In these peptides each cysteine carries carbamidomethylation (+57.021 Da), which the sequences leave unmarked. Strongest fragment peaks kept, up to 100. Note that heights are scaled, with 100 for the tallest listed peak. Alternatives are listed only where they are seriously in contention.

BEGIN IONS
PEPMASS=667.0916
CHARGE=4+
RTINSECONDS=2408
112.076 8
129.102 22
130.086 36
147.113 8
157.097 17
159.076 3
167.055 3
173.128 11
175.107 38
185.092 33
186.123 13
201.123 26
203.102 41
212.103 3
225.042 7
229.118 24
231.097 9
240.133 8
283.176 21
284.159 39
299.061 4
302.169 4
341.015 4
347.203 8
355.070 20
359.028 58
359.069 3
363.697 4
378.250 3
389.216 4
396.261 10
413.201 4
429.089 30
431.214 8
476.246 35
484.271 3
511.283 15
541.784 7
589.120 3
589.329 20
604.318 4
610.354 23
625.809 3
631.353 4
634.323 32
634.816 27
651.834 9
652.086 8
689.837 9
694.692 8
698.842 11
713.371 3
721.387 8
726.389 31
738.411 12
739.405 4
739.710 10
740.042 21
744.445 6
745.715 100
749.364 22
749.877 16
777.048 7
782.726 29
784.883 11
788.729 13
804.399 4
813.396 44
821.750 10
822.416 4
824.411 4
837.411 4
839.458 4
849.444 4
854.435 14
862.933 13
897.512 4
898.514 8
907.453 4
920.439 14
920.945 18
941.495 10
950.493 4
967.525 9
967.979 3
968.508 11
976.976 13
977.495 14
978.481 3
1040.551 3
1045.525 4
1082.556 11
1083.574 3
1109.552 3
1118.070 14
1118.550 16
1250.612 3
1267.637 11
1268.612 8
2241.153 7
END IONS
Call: TTVEPGKLDVGATEGQDLQHISNQK - high
Precursor error: +0.7 ppm
From protein: Aspartate-rich protein 1 (DRICH1, Q6PGQ1)
Protein's organism: Homo sapiens
Observed mass: 2664.337 Da
Stretches of unproven order: P5-K7, G15-Q16, N23-Q24
Explained peaks: 129.102: y1-18; 130.086: y1-17; 147.113: y1; 157.097: int. VG; 173.128: int. TV-28; 175.107: a2; 185.092: b2-18; 186.123: int. GK; 201.123: int. TV; 203.102: b2; 229.118: int. VE; 231.097: int. TE; 283.176: int. PGK; 284.159: b3-18; 302.169: b3; 363.697: y6(2+); 389.216: y3; 396.261: int. PGKL; 413.201: b4-18; 431.214: b4; 476.246: y4; 484.271: y8(2+); 511.283: int. PGKLD; 541.784: y9(2+); 589.329: y5; 610.354: int. PGKLDV; 625.809: y11-17(2+); 634.323: y11(2+); 689.837: y12-18(2+); 698.842: y12(2+); 713.371: b7; 726.389: y6; 745.715: y21(3+); 749.364: y13(2+); 784.883: y14(2+); 788.729: y22(3+); 804.399: y15-18(2+); 813.396: y15(2+); 821.750: y23(3+); 837.411: y7-17; 854.435: y7; 862.933: y16(2+); 920.439: y17(2+); 920.945: y17(2+) M+1; 941.495: b9; 950.493: y8-17; 967.525: y8; 967.979: y18-18(2+); 976.976: y18(2+); 1040.551: b10; 1082.556: y9; 1109.552: y21-17(2+); 1118.070: y21(2+); 1250.612: y11-17; 1267.637: y11

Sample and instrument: The sample is from Homo sapiens. Fragmentation was done with HCD.